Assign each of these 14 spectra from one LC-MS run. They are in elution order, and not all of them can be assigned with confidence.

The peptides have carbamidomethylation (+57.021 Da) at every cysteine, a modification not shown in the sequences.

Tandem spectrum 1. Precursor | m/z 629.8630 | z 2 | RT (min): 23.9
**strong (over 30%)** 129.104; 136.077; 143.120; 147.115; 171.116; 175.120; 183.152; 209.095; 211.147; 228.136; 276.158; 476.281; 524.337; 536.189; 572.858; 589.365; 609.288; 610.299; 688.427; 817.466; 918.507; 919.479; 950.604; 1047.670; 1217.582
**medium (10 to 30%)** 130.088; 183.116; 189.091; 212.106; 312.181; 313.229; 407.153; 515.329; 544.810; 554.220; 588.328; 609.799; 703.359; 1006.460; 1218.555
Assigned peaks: 129.104 y1-H2O; 130.088 y1-NH3; 143.120 a2; 147.115 y1; 171.116 b2; 228.136 b3; 544.810 y10²⁺; 918.507 y8
Call: GLGLTEAIDKNK
Estimated probability: 0.75

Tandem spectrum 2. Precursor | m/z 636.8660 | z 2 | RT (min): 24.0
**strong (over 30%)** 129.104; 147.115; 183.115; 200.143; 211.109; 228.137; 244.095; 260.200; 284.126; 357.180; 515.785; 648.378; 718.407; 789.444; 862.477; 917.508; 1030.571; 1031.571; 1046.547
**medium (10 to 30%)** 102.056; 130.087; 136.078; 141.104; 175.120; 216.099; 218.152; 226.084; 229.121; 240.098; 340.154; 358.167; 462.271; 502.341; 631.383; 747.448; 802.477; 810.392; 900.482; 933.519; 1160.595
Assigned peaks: 102.056 Imm-E; 129.104 y1-H2O; 130.087 y1-NH3; 147.115 y1; 200.143 y2-H2O; 211.109 b2-H2O; 218.152 y2; 229.121 b2; 340.154 b3-H2O; 358.167 b3; 802.477 y7
Call: LDEIVKEVEAK
Estimated probability: 0.85

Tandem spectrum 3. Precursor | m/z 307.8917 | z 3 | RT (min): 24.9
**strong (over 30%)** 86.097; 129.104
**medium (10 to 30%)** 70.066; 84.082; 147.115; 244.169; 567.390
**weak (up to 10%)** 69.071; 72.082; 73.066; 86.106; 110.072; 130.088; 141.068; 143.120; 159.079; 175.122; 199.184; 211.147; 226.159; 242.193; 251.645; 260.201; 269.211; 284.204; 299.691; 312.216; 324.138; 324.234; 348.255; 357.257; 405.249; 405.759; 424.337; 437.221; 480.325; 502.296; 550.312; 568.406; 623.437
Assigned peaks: nothing assigned
Call: not identified

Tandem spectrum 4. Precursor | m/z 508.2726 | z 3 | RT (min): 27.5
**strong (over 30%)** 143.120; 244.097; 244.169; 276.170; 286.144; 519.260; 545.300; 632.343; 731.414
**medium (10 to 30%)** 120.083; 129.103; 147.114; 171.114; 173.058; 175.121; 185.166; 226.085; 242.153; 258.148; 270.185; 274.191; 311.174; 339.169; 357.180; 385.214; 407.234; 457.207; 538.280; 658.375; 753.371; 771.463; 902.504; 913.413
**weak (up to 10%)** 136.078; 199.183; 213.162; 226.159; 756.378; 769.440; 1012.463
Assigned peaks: 143.120 a2; 171.114 b2; 175.121 y1; 270.185 b3; 457.207 y7²⁺; 538.280 y4; 753.371 y6; 913.413 y7; 1012.463 y8
Call: GLVGLAVCNTPHER
Estimated probability: 0.90

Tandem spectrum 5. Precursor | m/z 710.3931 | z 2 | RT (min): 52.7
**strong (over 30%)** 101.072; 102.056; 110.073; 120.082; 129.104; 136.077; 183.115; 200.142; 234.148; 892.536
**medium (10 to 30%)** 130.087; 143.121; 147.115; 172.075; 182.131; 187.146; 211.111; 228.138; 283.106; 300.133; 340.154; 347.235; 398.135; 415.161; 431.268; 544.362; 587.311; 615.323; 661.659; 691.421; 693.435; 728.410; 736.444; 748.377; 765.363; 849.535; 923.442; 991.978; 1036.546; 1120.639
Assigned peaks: 101.072 Imm-Q; 120.082 Imm-F; 129.104 y1-H2O; 130.087 y1-NH3; 147.115 y1; 172.075 b2; 228.138 int(GVA); 234.148 y2; 283.106 b3-NH3; 300.133 b3; 347.235 y3; 398.135 b4-NH3; 415.161 b4; 736.444 y6; 892.536 y8; 1120.639 y10
Call: NGQDLGVAFK(carb)ISK
Estimated probability: 0.85

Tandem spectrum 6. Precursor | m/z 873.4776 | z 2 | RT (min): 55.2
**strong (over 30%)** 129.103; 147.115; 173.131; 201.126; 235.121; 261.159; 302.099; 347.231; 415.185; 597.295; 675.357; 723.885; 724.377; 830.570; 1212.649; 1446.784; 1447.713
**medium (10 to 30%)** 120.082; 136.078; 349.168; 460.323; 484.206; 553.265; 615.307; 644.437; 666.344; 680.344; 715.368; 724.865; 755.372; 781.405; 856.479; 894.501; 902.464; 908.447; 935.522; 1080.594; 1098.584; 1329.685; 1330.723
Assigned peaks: 129.103 y1-H2O; 136.078 Imm-Y; 147.115 y1; 173.131 a2; 201.126 b2; 235.121 int(PH); 261.159 y2; 349.168 int(PHN); 553.265 y4; 666.344 y5; 675.357 y11²⁺; 715.368 y12-NH3²⁺; 723.885 y12²⁺; 935.522 y8; 1080.594 b10; 1098.584 y9; 1212.649 y10
Call: SLVPHNYGLVLYENK
Estimated probability: 0.99

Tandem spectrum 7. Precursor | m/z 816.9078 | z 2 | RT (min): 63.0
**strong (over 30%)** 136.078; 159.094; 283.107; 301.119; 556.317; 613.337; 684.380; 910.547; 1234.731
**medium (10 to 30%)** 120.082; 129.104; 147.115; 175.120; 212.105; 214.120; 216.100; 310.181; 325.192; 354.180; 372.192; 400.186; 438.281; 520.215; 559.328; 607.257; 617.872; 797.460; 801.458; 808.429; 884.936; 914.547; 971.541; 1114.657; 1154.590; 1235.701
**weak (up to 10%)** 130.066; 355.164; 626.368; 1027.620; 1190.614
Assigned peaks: 159.094 Imm-W; 175.120 y1; 216.100 b2; 971.541 y8
Call: SQEMDAGLQAWQLR
Estimated probability: 0.25

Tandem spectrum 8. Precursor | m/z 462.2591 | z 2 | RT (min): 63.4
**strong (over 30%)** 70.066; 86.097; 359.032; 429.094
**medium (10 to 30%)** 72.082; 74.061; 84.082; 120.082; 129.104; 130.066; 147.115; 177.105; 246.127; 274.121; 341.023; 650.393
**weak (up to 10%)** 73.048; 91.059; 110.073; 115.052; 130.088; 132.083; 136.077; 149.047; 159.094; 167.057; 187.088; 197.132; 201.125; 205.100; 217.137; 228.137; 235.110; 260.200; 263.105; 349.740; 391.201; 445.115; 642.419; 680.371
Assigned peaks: nothing assigned
Call: unidentified

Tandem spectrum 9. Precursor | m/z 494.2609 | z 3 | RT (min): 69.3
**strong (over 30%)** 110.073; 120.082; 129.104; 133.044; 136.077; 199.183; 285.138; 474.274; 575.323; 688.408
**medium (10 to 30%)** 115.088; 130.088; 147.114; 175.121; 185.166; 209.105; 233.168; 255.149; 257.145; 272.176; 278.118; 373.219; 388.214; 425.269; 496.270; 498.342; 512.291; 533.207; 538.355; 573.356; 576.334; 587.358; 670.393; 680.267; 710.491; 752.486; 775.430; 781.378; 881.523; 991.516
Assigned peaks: 120.082 Imm-F; 133.044 a1; 175.121 y1; 255.149 y2-NH3; 272.176 y2; 373.219 y3; 474.274 y4; 533.207 b5; 575.323 y5; 670.393 y6-H2O; 680.267 b6; 688.408 y6
Call: CSEGVFLLTTTPR
Estimated probability: 0.99

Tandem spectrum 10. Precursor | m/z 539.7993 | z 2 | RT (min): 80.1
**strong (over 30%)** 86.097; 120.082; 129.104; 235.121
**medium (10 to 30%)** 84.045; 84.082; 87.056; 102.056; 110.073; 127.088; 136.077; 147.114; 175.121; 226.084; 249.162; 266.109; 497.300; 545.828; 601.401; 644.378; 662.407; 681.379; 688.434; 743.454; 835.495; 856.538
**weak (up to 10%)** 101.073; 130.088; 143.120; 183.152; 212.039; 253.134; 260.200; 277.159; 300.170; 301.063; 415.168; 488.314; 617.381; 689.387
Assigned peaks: 84.045 Imm-E-H2O; 84.082 Imm-K-NH3; 86.097 Imm-L/I; 87.056 Imm-N; 102.056 a1; 120.082 Imm-F; 129.104 y1-H2O; 130.088 y1-NH3; 147.114 y1; 226.084 b2-H2O; 260.200 y2; 488.314 y4; 601.401 y5; 688.434 y6; 835.495 y7
Call: ENFSLDLLK
Estimated probability: 0.99

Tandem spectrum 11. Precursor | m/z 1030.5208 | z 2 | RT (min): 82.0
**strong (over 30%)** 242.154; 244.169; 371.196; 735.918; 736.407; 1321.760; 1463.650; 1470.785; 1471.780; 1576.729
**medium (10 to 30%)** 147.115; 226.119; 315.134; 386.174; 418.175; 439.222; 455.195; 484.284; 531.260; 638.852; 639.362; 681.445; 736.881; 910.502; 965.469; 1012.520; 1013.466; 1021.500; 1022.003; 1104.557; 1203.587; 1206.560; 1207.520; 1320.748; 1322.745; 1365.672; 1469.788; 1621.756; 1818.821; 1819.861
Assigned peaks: 147.115 y1; 242.154 b2; 371.196 b3; 439.222 y3; 484.284 b4; 965.469 y16-NH3²⁺; 1021.500 parent-H2O²⁺; 1022.003 parent-NH3²⁺; 1206.560 y10; 1463.650 y12; 1470.785 b13; 1471.780 b13 isotope; 1576.729 y13
Call: IQEIIEQLDVTTSEYEK plus a sodium ion in place of a proton (+21.982 Da), site not determined
Estimated probability: 0.90

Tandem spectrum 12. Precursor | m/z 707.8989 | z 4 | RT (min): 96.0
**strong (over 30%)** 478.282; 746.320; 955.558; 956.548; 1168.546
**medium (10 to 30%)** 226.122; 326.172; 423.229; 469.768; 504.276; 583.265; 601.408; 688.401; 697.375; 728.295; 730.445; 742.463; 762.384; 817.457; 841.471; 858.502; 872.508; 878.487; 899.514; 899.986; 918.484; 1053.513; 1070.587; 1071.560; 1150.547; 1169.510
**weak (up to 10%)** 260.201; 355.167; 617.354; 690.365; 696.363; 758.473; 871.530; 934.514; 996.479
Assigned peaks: 504.276 y4; 617.354 y5; 688.401 y6; 817.457 y7; 918.484 y8; 1070.587 y10-H2O; 1071.560 y10-NH3
Call: GVVEVTHDLQK(carb)HLAGLGLTEAIDKNK
Estimated probability: 0.25

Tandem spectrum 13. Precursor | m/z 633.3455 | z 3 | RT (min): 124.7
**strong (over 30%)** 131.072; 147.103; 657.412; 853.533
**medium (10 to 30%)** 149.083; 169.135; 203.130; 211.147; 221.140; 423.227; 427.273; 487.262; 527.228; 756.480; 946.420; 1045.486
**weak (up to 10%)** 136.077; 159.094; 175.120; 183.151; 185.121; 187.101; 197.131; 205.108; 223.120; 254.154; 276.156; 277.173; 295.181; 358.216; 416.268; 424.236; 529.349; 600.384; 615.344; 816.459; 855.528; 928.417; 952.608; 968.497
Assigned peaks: 159.094 Imm-W; 175.120 y1; 254.154 int(PVG); 416.268 y3; 427.273 y8²⁺; 527.228 int(PAGWD); 529.349 y4; 600.384 y5; 657.412 y6; 756.480 y7; 853.533 y8; 928.417 b10-H2O; 946.420 b10; 952.608 y9; 1045.486 b11
Call: AGFGSPAGWDVPVGALIQR
Estimated probability: 0.90

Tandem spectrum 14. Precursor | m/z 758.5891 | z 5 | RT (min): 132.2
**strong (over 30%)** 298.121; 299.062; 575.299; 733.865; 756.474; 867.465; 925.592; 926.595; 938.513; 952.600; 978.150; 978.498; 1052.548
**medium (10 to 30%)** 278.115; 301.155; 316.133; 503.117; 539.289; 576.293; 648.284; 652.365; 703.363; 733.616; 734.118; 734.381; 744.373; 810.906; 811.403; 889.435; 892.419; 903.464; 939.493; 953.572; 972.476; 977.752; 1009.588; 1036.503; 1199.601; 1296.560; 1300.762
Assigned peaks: 576.293 y4; 744.373 b7; 903.464 y7
Call: ISGWTQALPDMVVSHLFGKEEMQSNVEVVHTYR as its M+1 isotope
Estimated probability: 0.35

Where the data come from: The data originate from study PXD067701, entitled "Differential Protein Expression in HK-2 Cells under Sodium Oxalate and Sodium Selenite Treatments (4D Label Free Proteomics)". The sample derives from Homo sapiens. The digest was prepared with trypsin. Instrument and fragmentation method: Q Exactive, HCD.